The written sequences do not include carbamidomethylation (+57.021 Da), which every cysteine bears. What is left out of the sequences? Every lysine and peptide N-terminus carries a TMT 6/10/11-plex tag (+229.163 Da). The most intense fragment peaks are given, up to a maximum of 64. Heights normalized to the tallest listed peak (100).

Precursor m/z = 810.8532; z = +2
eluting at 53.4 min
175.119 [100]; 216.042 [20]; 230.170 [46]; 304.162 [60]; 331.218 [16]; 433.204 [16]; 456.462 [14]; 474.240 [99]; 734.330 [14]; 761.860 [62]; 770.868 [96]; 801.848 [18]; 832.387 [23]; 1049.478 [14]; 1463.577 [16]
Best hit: EDQTEY[Phospho]LEER (confidence 0.90); or EDQT[Phospho]EYLEER (confidence 0.10)
Calculated mass: 1619.6919 Da; Precursor error: -0.0 ppm; Matched intensity: 75%; Observed mass: 1619.692 Da; Order taken from the database: E1-D2, Q3-E5, Y6-L7
Annotation (first sequence):
175.119 [100] <y1>; 216.042 [20] <immonium Y(ph)>; 230.170 [46] <intact tag>; 304.162 [60] <y2>; 331.218 [16] <a1>; 433.204 [16] <y3>; 456.462 [14] <?>; 474.240 [99] <b2>; 734.330 [14] <?>; 761.860 [62] <parent-H3PO4++>; 770.868 [96] <?>; 801.848 [18] <parent-H2O++>; 832.387 [23] <b5>; 1049.478 [14] <?>; 1463.577 [16] <?>

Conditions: The sample is from Homo sapiens. Sample conditions: material: epithelial cells; health: HER2-positive breast cancer; extract: phosphotyrosine immunoprecipitation and IMAC phosphopeptide enrichment. For digestion, trypsin was used. Precursors were fragmented using HCD; instrument: Q Exactive.